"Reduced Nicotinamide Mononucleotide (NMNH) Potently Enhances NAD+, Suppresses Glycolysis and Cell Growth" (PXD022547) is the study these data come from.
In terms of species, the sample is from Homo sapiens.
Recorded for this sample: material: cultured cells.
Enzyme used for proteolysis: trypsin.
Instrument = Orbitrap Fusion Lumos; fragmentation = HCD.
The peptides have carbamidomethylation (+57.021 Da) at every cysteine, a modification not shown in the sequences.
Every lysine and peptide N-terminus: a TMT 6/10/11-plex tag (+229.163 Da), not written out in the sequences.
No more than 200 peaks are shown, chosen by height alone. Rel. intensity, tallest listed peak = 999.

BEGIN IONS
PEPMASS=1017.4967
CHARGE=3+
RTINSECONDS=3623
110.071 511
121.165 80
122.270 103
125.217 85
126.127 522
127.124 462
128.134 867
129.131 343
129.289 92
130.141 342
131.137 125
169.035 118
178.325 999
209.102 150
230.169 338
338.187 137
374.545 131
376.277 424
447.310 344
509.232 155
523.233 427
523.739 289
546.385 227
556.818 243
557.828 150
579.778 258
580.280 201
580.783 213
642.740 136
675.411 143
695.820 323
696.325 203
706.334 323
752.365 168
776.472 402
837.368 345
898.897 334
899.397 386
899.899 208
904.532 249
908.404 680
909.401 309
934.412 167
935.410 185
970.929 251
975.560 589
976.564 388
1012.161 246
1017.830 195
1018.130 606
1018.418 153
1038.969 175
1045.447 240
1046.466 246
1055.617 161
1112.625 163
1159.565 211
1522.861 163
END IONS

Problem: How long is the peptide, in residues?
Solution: The peptide is 23 residues long.

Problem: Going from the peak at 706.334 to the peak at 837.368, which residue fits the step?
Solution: gap=131.034; residue=methionine (M); residue mass=131.040

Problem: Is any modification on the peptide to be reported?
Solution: The answer is no.

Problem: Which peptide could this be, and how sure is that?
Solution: SEMEMAHLYSLCDAAHAQTEVAK (prob. 0.99)

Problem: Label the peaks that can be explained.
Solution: 376.28 (y1 +K) | 447.31 (y2 +A) | 546.39 (y3 +V) | 675.41 (y4 +E) | 776.47 (y5 +T) | 904.53 (y6 +Q) | 975.56 (y7 +A) | 1112.63 (y8 +H) | 556.82 (y8^2+) | 706.33 (b4) | 837.37 (b5 +M) | 908.40 (b6 +A) | 1045.45 (b7 +H) | 523.23 (b7^2+) | 579.78 (b8^2+ +L) | 898.90 (b13^2+) | 934.41 (b14^2+ +A) | 695.82 (b10-18^2+) | 752.37 (b11-18^2+) | 209.10 (int(AH)) | 110.07 (imm. H) | 230.17 (whole tag) | 126.13 (reporter) | 127.12 (reporter) | 128.13 (reporter) | 129.13 (reporter) | 130.14 (reporter) | 131.14 (reporter) | 523.74 (b7^2+ iso1) | 580.28 (b8^2+ iso1) | 580.78 (b8^2+ iso2) | 696.33 (b10-18^2+ iso1) | 899.40 (b13^2+ iso1) | 899.90 (b13^2+ iso2) | 909.40 (b6 iso1) | 976.56 (y7 iso1)